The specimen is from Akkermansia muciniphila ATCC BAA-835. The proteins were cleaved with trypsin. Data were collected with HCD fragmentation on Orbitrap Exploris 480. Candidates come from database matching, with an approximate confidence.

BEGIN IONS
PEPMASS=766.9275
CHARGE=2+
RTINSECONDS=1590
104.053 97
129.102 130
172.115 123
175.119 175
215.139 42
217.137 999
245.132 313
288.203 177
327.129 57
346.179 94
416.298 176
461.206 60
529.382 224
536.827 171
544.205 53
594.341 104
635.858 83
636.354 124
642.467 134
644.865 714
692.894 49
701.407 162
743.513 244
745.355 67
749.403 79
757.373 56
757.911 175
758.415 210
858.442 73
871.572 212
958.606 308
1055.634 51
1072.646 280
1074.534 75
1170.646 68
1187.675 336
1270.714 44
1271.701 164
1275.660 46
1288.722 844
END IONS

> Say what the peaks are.
104.05: imm M, 175.12: y1, 215.14: int(IT), 217.14: a2, 245.13: b2, 288.20: y2, 346.18: b3, 416.30: y3, 461.21: b4, 529.38: y4, 536.83: y9^2+, 594.34: y10^2+, 635.86: y11-H2O^2+, 636.35: y11-NH3^2+, 642.47: y5, 644.87: y11^2+, 692.89: y12-NH3^2+, 701.41: y12^2+, 743.51: y6, 758.42: p-NH3^2+, 871.57: y7, 958.61: y8, 1072.65: y9, 1170.65: y10-NH3, 1187.68: y10, 1270.71: y11-H2O, 1271.70: y11-NH3, 1288.72: y11

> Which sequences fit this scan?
{"MITDNSQTILKLR": "near certain, 99%"}

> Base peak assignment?
m/z: 217.137 | Ion: a2 | Description: the first 2 residues (MI), charge 1+, minus CO

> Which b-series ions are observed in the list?
b2, b3 and b4.

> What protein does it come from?
Vitamin B12-dependent ribonucleotide reductase (Amuc_1970, B2UNR7), residues 1 to 13.